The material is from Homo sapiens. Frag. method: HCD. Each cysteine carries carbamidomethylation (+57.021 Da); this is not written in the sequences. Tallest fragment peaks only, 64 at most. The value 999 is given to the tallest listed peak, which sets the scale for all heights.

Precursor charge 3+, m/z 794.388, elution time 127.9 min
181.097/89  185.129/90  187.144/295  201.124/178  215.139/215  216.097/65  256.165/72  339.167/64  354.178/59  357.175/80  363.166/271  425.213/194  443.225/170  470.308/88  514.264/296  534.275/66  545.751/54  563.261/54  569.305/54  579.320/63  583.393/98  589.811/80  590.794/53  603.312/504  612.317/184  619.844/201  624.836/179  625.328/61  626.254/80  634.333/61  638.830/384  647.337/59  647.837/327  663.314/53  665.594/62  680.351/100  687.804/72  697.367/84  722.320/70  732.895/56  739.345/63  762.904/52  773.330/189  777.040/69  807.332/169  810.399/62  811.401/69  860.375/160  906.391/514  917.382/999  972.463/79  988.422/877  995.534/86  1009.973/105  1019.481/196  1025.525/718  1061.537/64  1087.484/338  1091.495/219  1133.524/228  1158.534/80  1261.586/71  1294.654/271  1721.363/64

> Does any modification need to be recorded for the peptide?
None.

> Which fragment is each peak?
626.254 y5, 773.330 y6, 860.375 y7, 917.382 y8, 988.422 y9, 1087.484 y10, 1158.534 y11, 215.139 b2, 470.308 b4, 583.393 b5, 1025.525 b9, 612.317 b11^2, 1294.654 b12, 647.837 b12^2, 697.367 b13^2, 732.895 b14^2, 181.097 y3-H2O^2, 603.312 b11-H2O^2, 638.830 b12-H2O^2, 187.144 a2, 216.097 int AGS, 363.166 int AGSF

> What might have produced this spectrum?
TLVRLPDDDPTAVAGSFSCTMK
Reliability: 0.99
Also possible: none in contention

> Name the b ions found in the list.
b2, b4, b5, b9, b11, b12, b13 and b14.

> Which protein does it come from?
Coatomer subunit gamma-2 (COPG2, Q9UBF2), residues 705 to 726.

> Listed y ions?
y5, y6, y7, y8, y9, y10 and y11.